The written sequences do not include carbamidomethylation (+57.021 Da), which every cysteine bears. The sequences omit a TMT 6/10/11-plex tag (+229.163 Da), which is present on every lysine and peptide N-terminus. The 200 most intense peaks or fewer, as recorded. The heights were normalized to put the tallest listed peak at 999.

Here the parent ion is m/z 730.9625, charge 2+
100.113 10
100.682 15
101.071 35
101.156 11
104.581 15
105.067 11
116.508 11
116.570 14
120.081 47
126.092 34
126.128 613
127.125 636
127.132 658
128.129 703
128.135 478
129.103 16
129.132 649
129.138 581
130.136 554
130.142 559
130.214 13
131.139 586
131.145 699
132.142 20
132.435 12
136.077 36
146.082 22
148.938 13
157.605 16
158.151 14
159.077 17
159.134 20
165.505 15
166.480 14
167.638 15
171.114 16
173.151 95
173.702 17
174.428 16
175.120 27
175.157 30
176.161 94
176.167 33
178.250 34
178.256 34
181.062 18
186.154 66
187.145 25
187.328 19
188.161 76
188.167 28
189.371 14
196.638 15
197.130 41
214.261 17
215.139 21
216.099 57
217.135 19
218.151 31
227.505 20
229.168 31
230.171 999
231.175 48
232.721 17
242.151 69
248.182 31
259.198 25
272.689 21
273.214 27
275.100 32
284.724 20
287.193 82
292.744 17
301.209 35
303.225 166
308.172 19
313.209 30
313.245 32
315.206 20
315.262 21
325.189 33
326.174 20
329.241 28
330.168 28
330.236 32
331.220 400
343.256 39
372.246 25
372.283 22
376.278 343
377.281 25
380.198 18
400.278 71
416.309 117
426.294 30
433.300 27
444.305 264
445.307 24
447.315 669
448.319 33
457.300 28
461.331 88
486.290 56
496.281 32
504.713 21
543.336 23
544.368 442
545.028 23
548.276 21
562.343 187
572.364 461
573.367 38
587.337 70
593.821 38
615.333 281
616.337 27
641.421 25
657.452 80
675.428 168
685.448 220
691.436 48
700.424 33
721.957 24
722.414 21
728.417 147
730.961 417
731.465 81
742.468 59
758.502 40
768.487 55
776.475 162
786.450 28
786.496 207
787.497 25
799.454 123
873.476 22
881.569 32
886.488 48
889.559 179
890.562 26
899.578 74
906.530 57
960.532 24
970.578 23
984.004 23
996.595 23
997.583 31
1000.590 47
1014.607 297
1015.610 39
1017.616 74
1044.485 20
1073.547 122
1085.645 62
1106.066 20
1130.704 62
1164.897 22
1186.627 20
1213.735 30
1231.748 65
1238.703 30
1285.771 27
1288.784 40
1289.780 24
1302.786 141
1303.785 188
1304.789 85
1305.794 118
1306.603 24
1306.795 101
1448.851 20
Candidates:
  TLQLTLDAK, secure, 99%
Molecular formula: C60[13C]8H119N13[15N]2O19
Calculated monoisotopic mass: 1459.9016 Da
Precursor mass error: +6.1 ppm
Matched intensity: 75%
Bonds covered: 8 of 8
Source protein: Penicillin-binding protein 2 (Dhaf_4348, B8FVF1)
Species: Desulfitobacterium hafniense
What each peak is:
m/z 101.07: Imm-Q
m/z 126.13: reporter ion
m/z 127.13: reporter ion
m/z 127.13: reporter ion
m/z 128.13: reporter ion
m/z 128.14: reporter ion
m/z 129.13: reporter ion
m/z 129.14: reporter ion
m/z 130.14: reporter ion
m/z 130.14: reporter ion
m/z 131.14: reporter ion
m/z 131.15: reporter ion
m/z 132.14: reporter ion 13C
m/z 187.15: LT-CO internal
m/z 197.13: LT-H2O internal
m/z 215.14: LT internal
m/z 230.17: intact tag
m/z 231.18: intact tag 13C
m/z 242.15: LQ internal
m/z 303.23: a1
m/z 330.17: TLD internal
m/z 331.22: b1
m/z 376.28: y1
m/z 377.28: y1 13C
m/z 416.31: a2
m/z 426.29: b2-H2O
m/z 444.31: b2
m/z 445.31: b2 13C
m/z 447.32: y2
m/z 448.32: y2 13C
m/z 544.37: a3
m/z 562.34: y3
m/z 572.36: b3
m/z 573.37: b3 13C
m/z 657.45: a4
m/z 675.43: y4
m/z 685.45: b4
m/z 721.96: p-H2O++
m/z 730.96: p++
m/z 731.47: p++ 13C
m/z 758.50: a5
m/z 768.49: b5-H2O
m/z 776.48: y5
m/z 786.50: b5
m/z 787.50: b5 13C
m/z 881.57: b6-H2O
m/z 889.56: y6
m/z 890.56: y6 13C
m/z 899.58: b6
m/z 996.60: b7-H2O
m/z 997.58: b7-NH3
m/z 1000.59: y7-NH3
m/z 1014.61: b7
m/z 1015.61: b7 13C
m/z 1017.62: y7
m/z 1085.65: b8
m/z 1130.70: y8

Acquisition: The material is from Desulfitobacterium hafniense DCB-2. Conditions of this sample: strain: DCB-2; material: cells; extract: OFF-Gel peptide fraction; fraction: 07. The sample was digested using trypsin. Instrument: Orbitrap Fusion Lumos; fragmentation: HCD.